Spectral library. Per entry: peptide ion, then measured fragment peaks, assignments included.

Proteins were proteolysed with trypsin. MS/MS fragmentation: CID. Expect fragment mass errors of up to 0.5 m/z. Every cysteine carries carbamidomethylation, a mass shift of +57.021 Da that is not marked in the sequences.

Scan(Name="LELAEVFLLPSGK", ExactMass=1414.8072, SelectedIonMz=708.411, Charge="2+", peaks=[
    (243.02, 52, "b(2)"),
    (356.09, 56, "b(3)"),
    (370.09, 63),
    (388.09, 1000, "y(4)"),
    (389.05, 227, "y(4) 13C"),
    (446.16, 45),
    (501.13, 458, "y(5)"),
    (502.14, 152, "y(5) 13C"),
    (527.57, 47),
    (536.67, 77),
    (555.95, 72, "b(5)"),
    (572.15, 117),
    (587.59, 55),
    (612.55, 47),
    (614.16, 114, "y(6)"),
    (615.09, 73),
    (618.90, 51),
    (637.71, 141),
    (655.16, 153, "b(6)"),
    (656.16, 72, "b(6) 13C"),
    (671.86, 51),
    (672.93, 54),
    (678.33, 51),
    (681.02, 45),
    (685.02, 50),
    (686.11, 72),
    (688.39, 74),
    (689.44, 73),
    (690.49, 87),
    (691.48, 68),
    (692.78, 53),
    (694.83, 45),
    (695.88, 57),
    (697.46, 118),
    (698.82, 127),
    (699.73, 114),
    (722.09, 74),
    (761.19, 220, "y(7)"),
    (762.18, 157),
    (790.07, 46),
    (802.16, 101, "b(7)"),
    (803.15, 74),
    (815.10, 91),
    (841.30, 115),
    (853.20, 76),
    (857.17, 58),
    (860.30, 135, "y(8)"),
    (861.17, 74, "y(8) 13C"),
    (862.28, 45),
    (876.70, 89),
    (915.21, 286, "b(8)"),
    (916.20, 193, "b(8) 13C"),
    (917.15, 73),
    (933.26, 157),
    (983.99, 55),
    (989.26, 93, "y(9)"),
    (990.31, 92),
    (991.08, 49),
    (1028.30, 660, "b(9)"),
    (1029.28, 439, "b(9) 13C"),
    (1030.25, 114),
    (1060.23, 60),
    (1173.27, 61),
    (1174.40, 56)
])
Conf.: almost certain